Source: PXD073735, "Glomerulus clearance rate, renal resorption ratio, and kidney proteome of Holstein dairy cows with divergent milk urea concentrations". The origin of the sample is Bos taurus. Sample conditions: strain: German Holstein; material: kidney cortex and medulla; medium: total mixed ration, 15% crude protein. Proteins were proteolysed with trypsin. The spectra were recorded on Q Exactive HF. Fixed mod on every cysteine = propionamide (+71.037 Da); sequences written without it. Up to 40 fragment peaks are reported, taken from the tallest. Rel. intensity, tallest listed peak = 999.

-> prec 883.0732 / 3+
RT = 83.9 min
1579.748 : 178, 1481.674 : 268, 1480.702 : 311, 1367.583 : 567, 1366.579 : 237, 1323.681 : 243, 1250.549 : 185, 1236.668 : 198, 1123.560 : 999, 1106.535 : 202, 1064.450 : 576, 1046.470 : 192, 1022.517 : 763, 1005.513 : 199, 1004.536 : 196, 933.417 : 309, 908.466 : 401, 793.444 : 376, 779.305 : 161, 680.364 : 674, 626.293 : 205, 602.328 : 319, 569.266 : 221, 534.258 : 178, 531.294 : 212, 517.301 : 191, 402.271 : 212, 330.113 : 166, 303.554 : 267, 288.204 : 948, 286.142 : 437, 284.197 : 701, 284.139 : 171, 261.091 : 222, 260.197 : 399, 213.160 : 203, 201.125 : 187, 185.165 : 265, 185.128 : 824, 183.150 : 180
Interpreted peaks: 185.128 is int. AL | 201.125 is int. SL | 260.197 is y2 | 261.091 is int. ME | 284.139 is int. PW | 286.142 is b3 | 402.271 is y4 | 517.301 is y5 | 569.266 is b5 | 626.293 is b6 | 680.364 is y6 | 793.444 is y7 | 908.466 is y8 | 933.417 is b9 | 1022.517 is y9 | 1064.450 is b10 | 1106.535 is y10-NH3 | 1123.560 is y10 | 1236.668 is y11 | 1323.681 is y12
Putative IDs:
- VADPWGGSYMMESLTNDIYDAALK: almost certain, 99%
PTMs: none
Molecular formula: C117H175N27O39S2
Theoretical neutral mass: 2646.1982 Da
Precursor error: -0.2 ppm
Matched intensity: 57%
Bonds covered: 15 of 23
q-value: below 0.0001
Organism: Bos taurus
Precursor neutral mass: 2646.198 Da
Residues the ladder does not order: V1-D3, P4-W5, G7-Y9, M11-E12, L23-K24